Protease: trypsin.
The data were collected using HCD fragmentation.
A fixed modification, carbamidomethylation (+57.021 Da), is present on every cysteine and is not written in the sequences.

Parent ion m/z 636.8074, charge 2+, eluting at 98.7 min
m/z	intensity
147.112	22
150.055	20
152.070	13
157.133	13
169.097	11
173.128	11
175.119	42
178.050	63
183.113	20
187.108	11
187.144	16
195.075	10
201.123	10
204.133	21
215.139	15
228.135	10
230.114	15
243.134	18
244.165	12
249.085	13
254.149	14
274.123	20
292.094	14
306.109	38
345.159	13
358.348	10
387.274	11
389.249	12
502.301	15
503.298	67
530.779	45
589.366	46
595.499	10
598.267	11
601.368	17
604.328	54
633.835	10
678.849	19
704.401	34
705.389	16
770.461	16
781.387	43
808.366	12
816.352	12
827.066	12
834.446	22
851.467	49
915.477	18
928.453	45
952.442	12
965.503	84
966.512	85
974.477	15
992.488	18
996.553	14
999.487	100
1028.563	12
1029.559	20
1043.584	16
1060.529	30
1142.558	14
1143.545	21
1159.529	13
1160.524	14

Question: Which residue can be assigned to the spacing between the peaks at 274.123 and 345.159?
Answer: Subtraction gives 71.036, which matches the residue mass of alanine (A) (71.037).

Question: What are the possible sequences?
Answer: ICAFYDGLGTR
Assignment confidence: near certain, 99%
Other candidates: none

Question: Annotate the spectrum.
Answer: 175.119 y1; 228.135 int GLG; 274.123 b2; 345.159 b3; 503.298 y5; 781.387 y7; 928.453 y8; 999.487 y9; 1159.529 y10; 1160.524 y10 isotope

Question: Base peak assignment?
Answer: m/z 999.487 is assigned as y9, that is, the last 9 residues (AFYDGLGTR), charge 1+.

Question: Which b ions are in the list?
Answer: b2 and b3.